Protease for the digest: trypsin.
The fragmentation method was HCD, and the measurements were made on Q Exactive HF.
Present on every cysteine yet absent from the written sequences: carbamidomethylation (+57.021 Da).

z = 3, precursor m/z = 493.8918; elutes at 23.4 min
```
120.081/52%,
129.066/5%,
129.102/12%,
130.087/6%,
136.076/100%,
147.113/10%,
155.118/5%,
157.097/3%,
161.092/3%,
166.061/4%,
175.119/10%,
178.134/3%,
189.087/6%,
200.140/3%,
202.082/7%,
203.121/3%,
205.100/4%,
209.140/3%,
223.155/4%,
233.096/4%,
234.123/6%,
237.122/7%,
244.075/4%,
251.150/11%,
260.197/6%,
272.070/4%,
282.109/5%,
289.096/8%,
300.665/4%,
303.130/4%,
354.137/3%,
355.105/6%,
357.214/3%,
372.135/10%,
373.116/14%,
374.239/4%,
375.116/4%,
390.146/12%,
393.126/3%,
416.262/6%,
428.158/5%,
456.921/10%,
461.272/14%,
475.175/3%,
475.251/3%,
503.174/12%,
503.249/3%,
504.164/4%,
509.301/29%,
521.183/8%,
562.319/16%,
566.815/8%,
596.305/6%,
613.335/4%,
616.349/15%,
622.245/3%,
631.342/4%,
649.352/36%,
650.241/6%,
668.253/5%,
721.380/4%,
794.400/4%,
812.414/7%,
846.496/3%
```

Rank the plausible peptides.
* QCTMFYSTSNIK (confidence 99%)

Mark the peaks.
120.081 [immonium F], 129.102 [y1-H2O], 130.087 [y1-NH3], 136.076 [immonium Y], 147.113 [y1], 161.092 [internal ST-CO], 189.087 [internal ST], 202.082 [internal SN], 205.100 [internal TM-CO], 233.096 [internal TM], 260.197 [y2], 272.070 [b2-NH3], 289.096 [b2], 303.130 [internal TSN], 357.214 [y3-NH3], 372.135 [b3-H2O], 373.116 [b3-NH3], 374.239 [y3], 375.116 [internal CTM-H2O], 390.146 [b3], 393.126 [internal CTM], 461.272 [y4], 503.174 [b4-H2O], 521.183 [b4], 562.319 [y5], 631.342 [y6-H2O], 649.352 [y6], 650.241 [b5-H2O], 668.253 [b5], 794.400 [y7-H2O], 812.414 [y7]

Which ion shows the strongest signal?
Ion immonium Y is the peak at m/z 136.076: the immonium ion of tyrosine.

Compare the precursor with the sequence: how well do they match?
Taking 493.8917 as the calculated m/z, the error equals +0.1 ppm.